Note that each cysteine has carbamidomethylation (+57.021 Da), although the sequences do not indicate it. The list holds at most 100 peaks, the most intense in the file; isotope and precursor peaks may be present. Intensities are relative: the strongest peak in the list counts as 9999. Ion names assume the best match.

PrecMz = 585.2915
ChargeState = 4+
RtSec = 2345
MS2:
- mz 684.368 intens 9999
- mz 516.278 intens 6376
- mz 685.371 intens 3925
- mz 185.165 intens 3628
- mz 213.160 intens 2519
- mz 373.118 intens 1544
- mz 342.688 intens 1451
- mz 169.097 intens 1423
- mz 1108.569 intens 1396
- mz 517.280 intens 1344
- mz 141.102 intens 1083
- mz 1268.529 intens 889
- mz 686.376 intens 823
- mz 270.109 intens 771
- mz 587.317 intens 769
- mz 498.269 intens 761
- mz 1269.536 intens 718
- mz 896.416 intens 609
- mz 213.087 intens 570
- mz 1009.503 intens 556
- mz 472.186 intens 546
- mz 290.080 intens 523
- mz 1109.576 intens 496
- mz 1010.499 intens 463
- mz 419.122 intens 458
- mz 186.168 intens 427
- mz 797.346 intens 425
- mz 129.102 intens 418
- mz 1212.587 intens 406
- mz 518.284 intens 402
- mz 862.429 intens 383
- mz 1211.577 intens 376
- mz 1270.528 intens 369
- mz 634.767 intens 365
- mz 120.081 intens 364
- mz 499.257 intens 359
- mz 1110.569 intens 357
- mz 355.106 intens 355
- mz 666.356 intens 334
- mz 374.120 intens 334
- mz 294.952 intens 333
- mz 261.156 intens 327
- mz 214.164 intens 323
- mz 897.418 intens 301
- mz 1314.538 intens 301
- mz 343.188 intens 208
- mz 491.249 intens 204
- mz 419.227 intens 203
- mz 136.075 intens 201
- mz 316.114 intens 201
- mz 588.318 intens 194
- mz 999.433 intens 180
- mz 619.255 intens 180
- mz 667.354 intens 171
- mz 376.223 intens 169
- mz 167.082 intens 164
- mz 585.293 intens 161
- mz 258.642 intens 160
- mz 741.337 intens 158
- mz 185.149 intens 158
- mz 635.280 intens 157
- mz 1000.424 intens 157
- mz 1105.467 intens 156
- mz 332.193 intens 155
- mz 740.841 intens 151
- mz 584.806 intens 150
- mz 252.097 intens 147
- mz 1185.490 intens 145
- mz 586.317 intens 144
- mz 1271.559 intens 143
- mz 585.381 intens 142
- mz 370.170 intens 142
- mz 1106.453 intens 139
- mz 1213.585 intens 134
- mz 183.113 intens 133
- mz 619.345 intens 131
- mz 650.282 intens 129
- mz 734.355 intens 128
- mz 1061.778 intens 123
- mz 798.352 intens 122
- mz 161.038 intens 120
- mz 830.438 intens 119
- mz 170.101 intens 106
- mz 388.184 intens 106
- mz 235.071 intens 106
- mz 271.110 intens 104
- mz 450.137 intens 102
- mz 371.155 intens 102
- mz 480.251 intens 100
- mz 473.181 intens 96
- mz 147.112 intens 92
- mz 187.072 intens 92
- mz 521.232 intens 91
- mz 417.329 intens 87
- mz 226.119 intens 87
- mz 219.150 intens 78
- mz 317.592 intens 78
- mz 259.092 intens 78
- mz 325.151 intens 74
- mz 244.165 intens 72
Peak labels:
ion	m/z
y1 +K	147.112
y2 +N	261.156
y3 +A	332.193
y4 +S	419.227
y5 +P	516.278
y5^2	258.642
y6 +A	587.317
y7 +P	684.368
y7^2	342.688
b2 +VI	213.160
b3 +Y	376.223
b4 +D	491.249
b5 +K	619.345
b7 +DQ	862.429
b8 +F	1009.503
b9 +V	1108.569
y1-H2O	129.102
y5-H2O	498.269
y5-NH3	499.257
y7-H2O	666.356
a2	185.165
parent^4	585.293
PA-CO internal	141.102
PA internal	169.097
GE internal	187.072
PSAN internal	370.170
immonium F	120.081
immonium Y	136.075
PA internal 13C	170.101
a2 13C	186.168
b2 13C	214.164
y7^2 13C	343.188
y5 13C	517.280
y5 13C2	518.284
y6 13C	588.318
y7-H2O 13C	667.354
y7 13C	685.371
y7 13C2	686.376
b8 13C	1010.499
b9 13C	1109.576
b9 13C2	1110.569
Best match: VIYDKDQFVCGETVPAPSANK - firm, 99%
Modifications: only the fixed ones
Elemental formula: C103H160N26O34S
Theoretical neutral mass: 2337.1311 Da
Intensity explained: 74%
Bond coverage: 14 of 20
Protein: Diphthamide biosynthesis protein 3 (DPH3, Q96FX2)
Location: 57-77
Taxon: Homo sapiens
Precursor neutral mass: 2337.137 Da

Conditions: Organism: Homo sapiens. The sample was digested using trypsin. Dissociation method: HCD.